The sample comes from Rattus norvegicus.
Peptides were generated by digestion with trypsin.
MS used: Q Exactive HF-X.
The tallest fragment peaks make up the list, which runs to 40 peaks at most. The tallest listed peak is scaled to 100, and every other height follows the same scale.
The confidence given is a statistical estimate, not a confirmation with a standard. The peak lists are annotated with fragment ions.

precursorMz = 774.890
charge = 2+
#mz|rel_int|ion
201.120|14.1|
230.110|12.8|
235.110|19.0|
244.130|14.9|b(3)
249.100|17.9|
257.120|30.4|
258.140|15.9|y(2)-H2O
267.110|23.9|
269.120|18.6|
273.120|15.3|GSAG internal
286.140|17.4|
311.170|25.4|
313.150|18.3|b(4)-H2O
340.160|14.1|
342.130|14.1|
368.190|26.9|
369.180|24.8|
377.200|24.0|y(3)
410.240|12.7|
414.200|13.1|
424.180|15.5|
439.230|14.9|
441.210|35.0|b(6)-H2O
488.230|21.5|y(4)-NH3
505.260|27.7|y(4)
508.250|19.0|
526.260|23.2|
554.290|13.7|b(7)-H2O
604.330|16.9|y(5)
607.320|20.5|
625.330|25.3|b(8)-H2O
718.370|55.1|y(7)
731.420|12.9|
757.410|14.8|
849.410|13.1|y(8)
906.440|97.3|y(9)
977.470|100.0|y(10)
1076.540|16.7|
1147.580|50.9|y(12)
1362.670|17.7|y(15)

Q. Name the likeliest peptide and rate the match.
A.
1. SVGSAGLAGMGGVQTEK 0.99

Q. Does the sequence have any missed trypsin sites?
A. There are none.

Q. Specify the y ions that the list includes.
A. y3, y4, y5, y7, y8, y9, y10, y12 and y15.

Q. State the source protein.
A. Keratin, type I cytoskeletal 18 (Krt18, Q5BJY9), residues 57 to 73.

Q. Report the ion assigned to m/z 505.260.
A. The peak at m/z 505.260 is assigned to y(4), which represents the last 4 residues (QTEK), charge 1+.